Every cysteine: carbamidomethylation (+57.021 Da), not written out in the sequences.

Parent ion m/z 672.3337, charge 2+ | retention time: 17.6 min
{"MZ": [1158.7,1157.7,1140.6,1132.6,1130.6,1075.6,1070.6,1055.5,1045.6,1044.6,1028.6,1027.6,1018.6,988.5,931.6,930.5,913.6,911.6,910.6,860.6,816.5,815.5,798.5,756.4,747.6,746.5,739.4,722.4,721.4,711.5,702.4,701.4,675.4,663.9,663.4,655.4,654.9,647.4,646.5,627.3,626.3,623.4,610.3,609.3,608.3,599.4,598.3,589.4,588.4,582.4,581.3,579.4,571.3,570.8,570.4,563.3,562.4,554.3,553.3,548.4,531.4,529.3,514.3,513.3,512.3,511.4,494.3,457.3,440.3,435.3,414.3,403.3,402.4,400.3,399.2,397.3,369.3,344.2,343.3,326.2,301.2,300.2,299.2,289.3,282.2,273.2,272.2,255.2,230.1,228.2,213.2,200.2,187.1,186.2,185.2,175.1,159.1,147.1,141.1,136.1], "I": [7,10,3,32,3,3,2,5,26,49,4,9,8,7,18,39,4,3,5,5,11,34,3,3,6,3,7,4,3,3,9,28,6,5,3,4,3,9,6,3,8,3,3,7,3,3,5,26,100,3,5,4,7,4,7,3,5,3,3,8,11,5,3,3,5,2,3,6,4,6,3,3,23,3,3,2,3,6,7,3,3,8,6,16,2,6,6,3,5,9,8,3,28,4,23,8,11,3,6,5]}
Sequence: GELNDNLGEINR (confident, 99%)
Elemental formula: C54H90N18O22
Matched intensity: 61%
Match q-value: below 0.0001
Source protein: Aspartate--tRNA ligase (aspS, A9A4I4)
Protein positions: 54-65
Protein's organism: Nitrosopumilus maritimus
Measured neutral mass: 1342.653 Da
Order taken from the database: G1-E2
What each peak is: 159.1: a2; 175.1: y1; 187.1: b2; 282.2: b3-H2O; 289.3: y2; 300.2: b3; 397.3: b4-NH3; 402.4: y3; 403.3: y3 iso1; 414.3: b4; 511.4: b5-H2O; 512.3: b5-NH3; 529.3: b5; 531.4: y4; 571.3: y5-NH3; 588.4: y5; 589.4: y5 iso1; 626.3: b6-NH3; 627.3: b6-NH3 iso1; 701.4: y6; 702.4: y6 iso1; 739.4: b7-NH3; 756.4: b7; 798.5: y7-NH3; 815.5: y7; 816.5: y7 iso1; 930.5: y8; 931.6: y8 iso1; 1027.6: y9-NH3 or a10; 1044.6: y9; 1045.6: y9 iso1; 1140.6: y10-NH3; 1157.7: y10; 1158.7: y10 iso1

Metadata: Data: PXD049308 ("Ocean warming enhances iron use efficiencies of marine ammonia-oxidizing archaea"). Species: Nitrosopumilus maritimus SCM1. Sample conditions: strain: SCM1; material: whole cells; medium: trace metal clean medium with 1 mM ammonia. The peptides come from proteins digested with trypsin. These spectra were measured on Orbitrap Fusion. Fragment tolerance: 0.5 m/z.